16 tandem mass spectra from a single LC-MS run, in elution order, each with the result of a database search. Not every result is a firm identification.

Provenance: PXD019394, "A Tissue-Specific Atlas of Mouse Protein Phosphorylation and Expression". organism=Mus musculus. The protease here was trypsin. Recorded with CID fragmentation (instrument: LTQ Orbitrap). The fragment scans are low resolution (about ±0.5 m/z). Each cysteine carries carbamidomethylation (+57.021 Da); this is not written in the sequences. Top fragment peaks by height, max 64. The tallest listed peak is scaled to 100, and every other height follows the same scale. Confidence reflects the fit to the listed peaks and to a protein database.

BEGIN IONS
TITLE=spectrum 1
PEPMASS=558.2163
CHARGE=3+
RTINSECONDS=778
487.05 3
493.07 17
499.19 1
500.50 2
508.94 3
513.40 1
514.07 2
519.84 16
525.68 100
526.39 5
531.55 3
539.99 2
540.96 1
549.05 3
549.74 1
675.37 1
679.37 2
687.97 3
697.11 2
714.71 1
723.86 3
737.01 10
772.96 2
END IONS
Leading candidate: KS[Phospho]LSDS[Phospho]ESDDSKSK
Estimated probability: 15%
Not ruled out: KS[Phospho]LSDSES[Phospho]DDSKSK (prob. 15%); KSLS[Phospho]DS[Phospho]ESDDSKSK (prob. 10%); KSLS[Phospho]DSES[Phospho]DDSKSK (prob. 10%)
Measured neutral mass: 1671.627 Da
Peak annotations, assuming the first: 525.68: parent-H3PO4+++; 723.86: y13-H3PO4++; 772.96: y13++

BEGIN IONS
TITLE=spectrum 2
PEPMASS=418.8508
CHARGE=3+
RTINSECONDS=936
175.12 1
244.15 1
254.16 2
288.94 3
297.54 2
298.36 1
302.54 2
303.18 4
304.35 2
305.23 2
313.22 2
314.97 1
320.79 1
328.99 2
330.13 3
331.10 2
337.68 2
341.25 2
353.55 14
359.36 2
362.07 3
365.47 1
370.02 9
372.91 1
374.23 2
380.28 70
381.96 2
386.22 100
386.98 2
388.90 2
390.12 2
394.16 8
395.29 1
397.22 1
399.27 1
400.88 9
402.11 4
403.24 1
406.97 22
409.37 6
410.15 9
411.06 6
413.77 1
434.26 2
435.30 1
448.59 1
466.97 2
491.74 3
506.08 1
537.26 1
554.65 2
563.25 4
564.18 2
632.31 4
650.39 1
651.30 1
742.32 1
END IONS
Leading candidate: SRS[Phospho]PPSEEASK
Estimated probability: 85%
Not ruled out: S[Phospho]RSPPSEEASK (prob. 5%)
Calculated mass: 1253.5289 Da
Intensity explained: 43%
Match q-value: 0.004
From protein: Protein FRA10AC1 homolog (Fra10ac1, Q8BP78)
Position in protein: 248-258
Taxon: Mus musculus
Measured neutral mass: 1253.531 Da
Peak annotations, assuming the first: 386.22: parent-H3PO4+++; 410.15: b4-H3PO4; 394.16: b3-NH3; 632.31: y6-H2O; 563.25: y5; 303.18: b5++; 362.07: b7-H3PO4++; 305.23: y3; 297.54: b6-H3PO4++; 313.22: b3-H3PO4; 254.16: b5-H3PO4++; 554.65: b10++; 434.26: y4; 564.18: y5 13C; 395.29: b3-NH3 13C

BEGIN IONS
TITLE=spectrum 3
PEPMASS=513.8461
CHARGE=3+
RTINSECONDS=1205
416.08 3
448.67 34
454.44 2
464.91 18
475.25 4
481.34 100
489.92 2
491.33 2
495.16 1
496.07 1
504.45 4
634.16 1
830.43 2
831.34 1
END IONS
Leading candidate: unknown
Measured neutral mass: 1538.516 Da

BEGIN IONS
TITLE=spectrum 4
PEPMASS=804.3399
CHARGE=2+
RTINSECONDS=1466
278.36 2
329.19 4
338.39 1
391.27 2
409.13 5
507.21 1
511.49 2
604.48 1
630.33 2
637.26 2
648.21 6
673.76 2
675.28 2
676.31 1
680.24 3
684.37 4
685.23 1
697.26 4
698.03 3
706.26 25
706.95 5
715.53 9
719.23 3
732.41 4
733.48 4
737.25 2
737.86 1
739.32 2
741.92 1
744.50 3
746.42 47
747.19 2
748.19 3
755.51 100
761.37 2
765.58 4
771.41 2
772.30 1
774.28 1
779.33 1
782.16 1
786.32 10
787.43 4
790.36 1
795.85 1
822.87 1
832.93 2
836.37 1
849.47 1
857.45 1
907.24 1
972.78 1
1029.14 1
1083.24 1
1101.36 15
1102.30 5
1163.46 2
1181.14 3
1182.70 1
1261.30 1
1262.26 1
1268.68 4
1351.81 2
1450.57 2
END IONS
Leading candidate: THTS[Phospho]PPRAPSS[Phospho]PGR
Estimated probability: 80%
Not ruled out: THTS[Phospho]PPRAPS[Phospho]SPGR (prob. 10%)
From protein: Hepatic and glial cell adhesion molecule (Hepacam, Q640R3)
Position in protein: 376-389
Taxon: Mus musculus
Measured neutral mass: 1606.665 Da
Peak annotations, assuming the first: 755.51: parent-H3PO4++; 1101.36: y10; 1102.30: y10 13C; 409.13: b4-H3PO4; 1268.68: y11; 329.19: y3; 680.24: y6

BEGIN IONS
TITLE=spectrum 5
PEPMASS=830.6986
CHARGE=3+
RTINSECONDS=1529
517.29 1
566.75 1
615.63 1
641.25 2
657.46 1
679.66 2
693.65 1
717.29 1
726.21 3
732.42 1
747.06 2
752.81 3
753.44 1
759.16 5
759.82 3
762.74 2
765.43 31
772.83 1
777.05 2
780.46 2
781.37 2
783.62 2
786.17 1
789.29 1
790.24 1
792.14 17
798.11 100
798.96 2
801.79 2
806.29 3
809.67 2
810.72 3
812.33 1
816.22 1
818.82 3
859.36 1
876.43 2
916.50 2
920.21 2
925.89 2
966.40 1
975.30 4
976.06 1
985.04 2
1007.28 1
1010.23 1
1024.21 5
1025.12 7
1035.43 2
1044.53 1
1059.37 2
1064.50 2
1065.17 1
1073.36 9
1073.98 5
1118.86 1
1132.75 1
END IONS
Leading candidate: SEKPAQS[Phospho]ASS[Phospho]PEATSGSAGPVEKK
Estimated probability: 65%
Not ruled out: SEKPAQSAS[Phospho]S[Phospho]PEATSGSAGPVEKK (prob. 15%)
Measured neutral mass: 2489.074 Da
Peak annotations, assuming the first: 798.11: parent-H3PO4+++; 1073.36: y21++; 806.29: y16++; 641.25: b6; 1064.50: y21-H2O++; 1059.37: b22-H3PO4++

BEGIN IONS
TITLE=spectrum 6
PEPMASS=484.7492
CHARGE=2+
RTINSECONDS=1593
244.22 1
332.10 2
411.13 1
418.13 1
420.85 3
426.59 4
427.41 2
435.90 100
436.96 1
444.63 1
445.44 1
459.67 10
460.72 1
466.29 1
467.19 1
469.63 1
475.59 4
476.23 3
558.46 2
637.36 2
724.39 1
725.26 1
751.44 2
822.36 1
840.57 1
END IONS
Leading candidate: RSS[Phospho]LLNAK
Estimated probability: 80%
Not ruled out: RS[Phospho]SLLNAK (prob. 10%)
From protein: Rap guanine nucleotide exchange factor (GEF) 6 (Rapgef6, Q5NCJ1)
Position in protein: 1100-1107
Taxon: Mus musculus
Measured neutral mass: 967.484 Da
Peak annotations, assuming the first: 435.90: parent-H3PO4++; 426.59: b4-H3PO4; 637.36: b5; 724.39: b7-H3PO4

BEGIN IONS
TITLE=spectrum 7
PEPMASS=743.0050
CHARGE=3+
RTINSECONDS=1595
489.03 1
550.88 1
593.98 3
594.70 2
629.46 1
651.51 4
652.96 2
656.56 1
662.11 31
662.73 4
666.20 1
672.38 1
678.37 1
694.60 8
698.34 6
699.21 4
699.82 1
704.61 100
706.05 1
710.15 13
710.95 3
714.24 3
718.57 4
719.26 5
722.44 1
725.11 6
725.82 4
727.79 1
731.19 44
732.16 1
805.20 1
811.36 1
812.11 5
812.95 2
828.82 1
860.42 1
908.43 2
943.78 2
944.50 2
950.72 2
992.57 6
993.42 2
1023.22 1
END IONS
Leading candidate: [Gln->pyro-Glu]-QVDEGMWPPPNNLLNQS[Phospho]PK
Estimated probability: 35%
Not ruled out: none found
Measured neutral mass: 2225.993 Da
Peak annotations: 731.19: b13++; 710.15: parent-H3PO4+++; 593.98: y10-H2O++

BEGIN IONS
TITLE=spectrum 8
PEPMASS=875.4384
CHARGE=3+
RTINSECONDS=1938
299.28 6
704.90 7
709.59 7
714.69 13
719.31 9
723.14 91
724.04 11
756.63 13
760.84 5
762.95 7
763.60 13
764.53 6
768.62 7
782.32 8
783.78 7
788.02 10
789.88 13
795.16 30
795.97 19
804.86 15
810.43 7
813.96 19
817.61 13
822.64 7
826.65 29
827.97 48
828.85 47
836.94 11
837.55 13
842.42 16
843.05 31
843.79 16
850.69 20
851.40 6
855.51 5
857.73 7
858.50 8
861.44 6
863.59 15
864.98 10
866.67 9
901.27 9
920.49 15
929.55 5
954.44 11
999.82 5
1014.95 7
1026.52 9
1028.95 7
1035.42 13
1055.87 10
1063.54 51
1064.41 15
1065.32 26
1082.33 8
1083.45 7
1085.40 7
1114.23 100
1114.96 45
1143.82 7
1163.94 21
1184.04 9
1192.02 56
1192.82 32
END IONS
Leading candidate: AAVGVTGNDITTPPNKEPPPS[Phospho]PEKK
Estimated probability: 75%
Not ruled out: AAVGVTGNDITT[Phospho]PPNKEPPPSPEKK (prob. 25%)
From protein: Microtubule-associated protein 4 (Map4, P27546)
Position in protein: 647-671
Taxon: Mus musculus
Measured neutral mass: 2623.293 Da
Peak annotations, assuming the first: 1114.23: y20++; 1192.02: y22++; 1063.54: y19++; 1114.96: y21-H3PO4++; 843.05: parent-H3PO4+++; 795.16: y22+++; 1065.32: y20-H3PO4++; 1163.94: y21++; 920.49: y16++; 714.69: y12++; 1035.42: y18++; 704.90: b15++; 709.59: y19+++; 762.95: y13++; 861.44: y8-H3PO4; 299.28: b4

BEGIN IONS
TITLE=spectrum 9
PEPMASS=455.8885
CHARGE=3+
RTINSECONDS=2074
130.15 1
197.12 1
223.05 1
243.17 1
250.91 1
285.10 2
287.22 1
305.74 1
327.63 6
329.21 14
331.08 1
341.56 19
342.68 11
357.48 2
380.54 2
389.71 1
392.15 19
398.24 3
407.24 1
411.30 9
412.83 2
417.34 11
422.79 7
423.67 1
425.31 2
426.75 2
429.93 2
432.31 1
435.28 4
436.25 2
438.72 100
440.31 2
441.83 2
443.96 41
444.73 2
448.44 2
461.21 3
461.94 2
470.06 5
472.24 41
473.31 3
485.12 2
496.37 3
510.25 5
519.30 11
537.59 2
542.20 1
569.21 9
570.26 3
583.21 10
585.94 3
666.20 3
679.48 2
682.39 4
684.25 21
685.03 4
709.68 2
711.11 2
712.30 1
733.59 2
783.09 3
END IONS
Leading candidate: RISDPLTSS[Phospho]PGR
Estimated probability: 95%
Not ruled out: RISDPLTS[Phospho]SPGR (prob. 5%)
Calculated mass: 1364.6449 Da
Intensity explained: 60%
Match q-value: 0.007
From protein: DNA replication licensing factor MCM2 (Mcm2, P97310)
Position in protein: 19-30
Taxon: Mus musculus
Measured neutral mass: 1364.644 Da
Peak annotations, assuming the first: 438.72: y8-H2O++; 472.24: b4; 684.25: y6; 392.15: b7++; 341.56: b6++; 329.21: y3; 583.21: y5; 569.21: b5; 510.25: b9-H2O++; 682.39: b6; 473.31: b4 13C; 398.24: y4-H3PO4; 570.26: b5 13C; 666.20: y6-H2O; 426.75: b8-H2O++

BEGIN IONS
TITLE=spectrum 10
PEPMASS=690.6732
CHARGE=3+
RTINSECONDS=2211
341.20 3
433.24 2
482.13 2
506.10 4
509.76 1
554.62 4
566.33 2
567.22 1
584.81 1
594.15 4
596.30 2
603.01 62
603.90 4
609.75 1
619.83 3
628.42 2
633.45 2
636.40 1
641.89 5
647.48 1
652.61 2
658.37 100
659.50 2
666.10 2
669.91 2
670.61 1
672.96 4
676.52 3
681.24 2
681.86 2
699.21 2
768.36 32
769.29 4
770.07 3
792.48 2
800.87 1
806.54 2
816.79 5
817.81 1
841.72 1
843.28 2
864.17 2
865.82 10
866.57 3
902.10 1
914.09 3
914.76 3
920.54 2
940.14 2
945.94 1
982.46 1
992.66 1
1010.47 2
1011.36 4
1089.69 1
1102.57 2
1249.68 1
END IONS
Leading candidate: DQLRDAS[Phospho]PPPAFKPEPPK
Estimated probability: 99%
Not ruled out: none found
Calculated mass: 2068.9983 Da
Intensity explained: 73%
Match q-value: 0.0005
From protein: Tight junction protein 2 (Tjp2, Q9Z0U1)
Position in protein: 962-979
Taxon: Mus musculus
Measured neutral mass: 2068.998 Da
Peak annotations: 658.37: parent-H3PO4+++; 603.01: y11++; 768.36: b7-H3PO4; 865.82: b15++; 816.79: b15-H3PO4++; 554.62: y10++; 672.96: y13-H3PO4++; 506.10: y9++; 769.29: b7-H3PO4 13C; 341.20: y3; 652.61: y17+++; 433.24: b8-H3PO4++; 628.42: b5

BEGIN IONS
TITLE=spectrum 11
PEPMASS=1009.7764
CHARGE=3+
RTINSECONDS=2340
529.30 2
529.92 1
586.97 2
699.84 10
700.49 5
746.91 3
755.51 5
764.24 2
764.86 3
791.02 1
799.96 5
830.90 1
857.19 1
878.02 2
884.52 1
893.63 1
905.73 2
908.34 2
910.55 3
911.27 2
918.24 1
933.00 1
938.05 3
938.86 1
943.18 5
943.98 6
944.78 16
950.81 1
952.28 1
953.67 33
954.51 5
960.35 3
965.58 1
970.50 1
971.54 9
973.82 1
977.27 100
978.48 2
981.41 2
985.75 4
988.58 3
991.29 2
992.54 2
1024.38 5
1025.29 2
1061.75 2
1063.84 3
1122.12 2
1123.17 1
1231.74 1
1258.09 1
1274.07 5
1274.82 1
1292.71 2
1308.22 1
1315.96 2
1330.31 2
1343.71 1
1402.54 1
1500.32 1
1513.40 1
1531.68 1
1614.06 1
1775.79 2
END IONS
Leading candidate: TVS[Phospho]IS[Phospho]ESEEPPLAEPEDEPSKEPSKR
Estimated probability: 20%
Not ruled out: TVS[Phospho]ISES[Phospho]EEPPLAEPEDEPSKEPSKR (prob. 20%); T[Phospho]VSISES[Phospho]EEPPLAEPEDEPSKEPSKR (prob. 20%); T[Phospho]VSIS[Phospho]ESEEPPLAEPEDEPSKEPSKR (prob. 15%)
Measured neutral mass: 3026.307 Da
Peak annotations, assuming the first: 977.27: parent-H3PO4+++; 953.67: y17++; 944.78: y17-H2O++; 699.84: y12++; 1274.07: y22++; 799.96: y14++; 1024.38: b9-H3PO4; 943.18: y24+++; 755.51: y13-H2O++; 985.75: b17++; 764.86: y13++; 1025.29: b9-H3PO4 13C; 1531.68: b14-H3PO4

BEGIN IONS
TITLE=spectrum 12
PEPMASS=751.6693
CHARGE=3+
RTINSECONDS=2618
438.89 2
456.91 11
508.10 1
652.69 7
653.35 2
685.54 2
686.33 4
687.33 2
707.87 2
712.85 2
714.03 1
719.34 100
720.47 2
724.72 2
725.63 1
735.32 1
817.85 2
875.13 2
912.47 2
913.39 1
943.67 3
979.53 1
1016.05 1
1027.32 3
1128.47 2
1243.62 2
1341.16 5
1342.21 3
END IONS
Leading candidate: S[Phospho]ISHDSVFCLDPEPEKGAGK
Estimated probability: 60%
Not ruled out: SIS[Phospho]HDSVFCLDPEPEKGAGK (prob. 30%)
From protein: Acrosomal protein KIAA1210 (Kiaa1210, E9Q0C6)
Position in protein: 76-95
Taxon: Mus musculus
Measured neutral mass: 2251.986 Da
Peak annotations, assuming the first: 719.34: parent-H3PO4+++; 456.91: y9++; 686.33: y7; 1027.32: y10; 943.67: y17++; 875.13: y16++; 817.85: y15++; 1243.62: b11-H3PO4; 687.33: y7 13C; 1128.47: b10-H3PO4

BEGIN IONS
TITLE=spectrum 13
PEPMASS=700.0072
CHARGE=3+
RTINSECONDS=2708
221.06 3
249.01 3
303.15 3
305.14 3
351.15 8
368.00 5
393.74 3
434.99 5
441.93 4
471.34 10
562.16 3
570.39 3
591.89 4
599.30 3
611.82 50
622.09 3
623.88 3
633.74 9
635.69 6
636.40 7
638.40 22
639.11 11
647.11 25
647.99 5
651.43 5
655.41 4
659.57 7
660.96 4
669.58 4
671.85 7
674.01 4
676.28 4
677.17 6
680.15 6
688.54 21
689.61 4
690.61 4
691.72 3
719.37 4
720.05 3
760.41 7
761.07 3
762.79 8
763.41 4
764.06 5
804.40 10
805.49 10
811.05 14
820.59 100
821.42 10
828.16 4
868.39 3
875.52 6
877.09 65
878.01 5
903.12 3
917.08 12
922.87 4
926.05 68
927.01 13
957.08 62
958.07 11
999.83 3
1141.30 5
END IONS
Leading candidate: no reliable match
Measured neutral mass: 2097.000 Da

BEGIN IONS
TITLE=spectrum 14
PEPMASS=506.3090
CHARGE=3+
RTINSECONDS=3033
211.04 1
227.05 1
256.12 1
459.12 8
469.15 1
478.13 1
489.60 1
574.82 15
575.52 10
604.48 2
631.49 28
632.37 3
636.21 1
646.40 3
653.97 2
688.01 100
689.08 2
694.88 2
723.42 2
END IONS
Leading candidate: AAILPTSIFLTNKK
Estimated probability: 90%
Not ruled out: none found
Calculated mass: 1515.9025 Da
Intensity explained: 82%
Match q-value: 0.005
From protein: Protein arginine N-methyltransferase 5 (Prmt5, Q8CIG8)
Position in protein: 228-241
Taxon: Mus musculus
Measured neutral mass: 1515.905 Da
Peak annotations: 688.01: y12++; 631.49: y11++; 574.82: y10++; 459.12: y12+++

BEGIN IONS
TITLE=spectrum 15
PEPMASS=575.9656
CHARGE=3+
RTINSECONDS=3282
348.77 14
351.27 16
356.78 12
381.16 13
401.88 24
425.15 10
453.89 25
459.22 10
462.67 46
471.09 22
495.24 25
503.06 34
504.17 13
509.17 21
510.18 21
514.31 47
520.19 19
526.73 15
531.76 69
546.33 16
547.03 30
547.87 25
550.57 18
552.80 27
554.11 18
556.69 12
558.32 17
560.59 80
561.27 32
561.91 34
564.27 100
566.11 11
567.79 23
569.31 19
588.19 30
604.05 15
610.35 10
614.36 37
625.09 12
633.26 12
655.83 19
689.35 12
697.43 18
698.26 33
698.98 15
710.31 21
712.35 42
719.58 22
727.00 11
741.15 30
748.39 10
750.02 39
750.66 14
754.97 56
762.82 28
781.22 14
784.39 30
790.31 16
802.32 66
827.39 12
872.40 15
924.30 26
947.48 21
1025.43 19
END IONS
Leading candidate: DLRNDFYTIQELAK
Estimated probability: 98%
Not ruled out: none found
Calculated mass: 1724.8733 Da
Intensity explained: 24%
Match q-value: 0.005
From protein: RIKEN cDNA 4930544G11 gene (4930544G11Rik, Q9CR99)
Position in protein: 120-133
Taxon: Mus musculus
Measured neutral mass: 1724.875 Da
Peak annotations: 802.32: y7; 754.97: b12++; 462.67: b7++; 614.36: y10++; 698.26: b11++; 588.19: y5; 924.30: b7; 401.88: y7++; 1025.43: b8; 790.31: b13++; 351.27: y6++; 381.16: b6++; 556.69: y9++

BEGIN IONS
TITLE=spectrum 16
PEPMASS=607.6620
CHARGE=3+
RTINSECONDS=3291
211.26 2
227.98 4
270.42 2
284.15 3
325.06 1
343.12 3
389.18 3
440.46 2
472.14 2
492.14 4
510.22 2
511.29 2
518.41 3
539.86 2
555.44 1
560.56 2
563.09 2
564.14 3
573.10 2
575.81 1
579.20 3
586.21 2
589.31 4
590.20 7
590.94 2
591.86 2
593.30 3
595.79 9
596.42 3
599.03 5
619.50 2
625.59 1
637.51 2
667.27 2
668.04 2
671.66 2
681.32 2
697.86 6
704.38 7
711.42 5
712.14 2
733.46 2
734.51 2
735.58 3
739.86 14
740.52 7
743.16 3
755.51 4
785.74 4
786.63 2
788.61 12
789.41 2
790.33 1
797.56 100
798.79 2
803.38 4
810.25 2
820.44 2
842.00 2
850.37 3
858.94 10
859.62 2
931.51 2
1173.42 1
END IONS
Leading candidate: NLDGTLGYLLDKETLR
Estimated probability: 85%
Not ruled out: none found
Calculated mass: 1819.9680 Da
Intensity explained: 50%
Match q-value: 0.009
From protein: Protein zer-1 homolog (Zer1, Q80ZJ6)
Position in protein: 20-35
Taxon: Mus musculus
Measured neutral mass: 1819.964 Da
Peak annotations: 797.56: y14++; 739.86: y13++; 788.61: y14-H2O++; 595.79: y10-NH3++ or y10-H2O++; 711.42: y12++; 227.98: b2; 389.18: y3; 343.12: b3; 518.41: y4